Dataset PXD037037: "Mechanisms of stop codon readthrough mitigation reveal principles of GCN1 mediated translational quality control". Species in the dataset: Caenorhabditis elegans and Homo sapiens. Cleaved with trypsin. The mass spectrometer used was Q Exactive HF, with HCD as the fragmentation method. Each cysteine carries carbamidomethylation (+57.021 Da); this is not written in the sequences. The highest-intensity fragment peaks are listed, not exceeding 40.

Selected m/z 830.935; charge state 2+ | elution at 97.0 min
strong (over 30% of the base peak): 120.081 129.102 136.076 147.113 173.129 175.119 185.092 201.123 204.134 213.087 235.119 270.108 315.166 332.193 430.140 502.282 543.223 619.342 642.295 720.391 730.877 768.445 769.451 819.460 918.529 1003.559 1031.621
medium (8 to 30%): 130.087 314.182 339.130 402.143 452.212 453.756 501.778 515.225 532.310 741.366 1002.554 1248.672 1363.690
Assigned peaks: {"147.113": "y1 +K", "204.134": "y2 +G", "332.193": "y3 +Q", "532.310": "y5 +SI", "619.342": "y6 +S", "720.391": "y7 +T", "819.460": "y8 +V", "918.529": "y9 +V", "1031.621": "y10 +I", "1248.672": "y12 +GC", "1363.690": "y13 +D", "730.877": "y14^2+ +P", "201.123": "b2 +LS", "129.102": "y1-18", "130.087": "y1-17", "314.182": "y3-18", "315.166": "y3-17", "452.212": "b5-18", "173.129": "a2", "185.092": "internal SP", "213.087": "internal PD", "270.108": "internal PDG", "430.140": "internal PDGC", "543.223": "internal PDGCI", "642.295": "internal PDGCIV"}
Top candidate: LSPDGCIVVTSSIQGK (99%)
PTMs: only the fixed ones